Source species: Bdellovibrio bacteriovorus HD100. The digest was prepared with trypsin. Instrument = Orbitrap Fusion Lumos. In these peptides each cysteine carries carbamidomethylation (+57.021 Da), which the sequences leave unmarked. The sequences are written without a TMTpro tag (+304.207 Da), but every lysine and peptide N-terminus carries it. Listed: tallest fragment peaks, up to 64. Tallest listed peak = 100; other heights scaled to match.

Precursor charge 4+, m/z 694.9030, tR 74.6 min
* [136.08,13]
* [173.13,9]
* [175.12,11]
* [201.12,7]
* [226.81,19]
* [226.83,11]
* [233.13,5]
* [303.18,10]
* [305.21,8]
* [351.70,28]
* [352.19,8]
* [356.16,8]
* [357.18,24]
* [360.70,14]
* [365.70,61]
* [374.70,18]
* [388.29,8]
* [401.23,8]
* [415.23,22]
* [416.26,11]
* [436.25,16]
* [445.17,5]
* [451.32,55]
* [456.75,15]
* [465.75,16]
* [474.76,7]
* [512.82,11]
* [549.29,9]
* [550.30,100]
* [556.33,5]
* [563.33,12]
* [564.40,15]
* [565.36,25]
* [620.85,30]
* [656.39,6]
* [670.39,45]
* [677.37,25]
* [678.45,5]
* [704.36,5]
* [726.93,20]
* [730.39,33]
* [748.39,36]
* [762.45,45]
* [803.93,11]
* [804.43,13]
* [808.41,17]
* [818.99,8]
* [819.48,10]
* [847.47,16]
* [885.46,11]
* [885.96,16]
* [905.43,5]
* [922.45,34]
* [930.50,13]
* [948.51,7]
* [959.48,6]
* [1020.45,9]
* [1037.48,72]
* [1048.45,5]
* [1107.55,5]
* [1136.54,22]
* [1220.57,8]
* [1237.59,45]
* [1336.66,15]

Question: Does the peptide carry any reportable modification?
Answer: Negative.

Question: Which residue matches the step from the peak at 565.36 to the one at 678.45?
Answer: Peak-to-peak difference 113.09; matches leucine or isoleucine (L/I), residue mass 113.08.

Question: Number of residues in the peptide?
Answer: Residues: 17.

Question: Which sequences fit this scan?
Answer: ATKDSEVIALPYDSLNK (confident)

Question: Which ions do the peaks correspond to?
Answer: 451.32 -> y1, 565.36 -> y2, 678.45 -> y3, 512.82 -> b4^2+, 556.33 -> b5^2+, 620.85 -> b6^2+, 670.39 -> b7^2+, 726.93 -> b8^2+, 762.45 -> b9^2+, 818.99 -> b10^2+, 136.08 -> imm(Y), 305.21 -> whole tag, 819.48 -> b10^2+ M+1
Likely interfering peptide: MNPTVTVDNMNFIQR (3+), giving 175.12 -> y1, 303.18 -> y2, 416.26 -> y3, 550.30 -> b2, 563.33 -> y4, 677.37 -> y5, 748.39 -> b4, 808.41 -> y6, 847.47 -> b5, 922.45 -> y7, 948.51 -> b6, 1037.48 -> y8, 1136.54 -> y9, 1237.59 -> y10, 1336.66 -> y11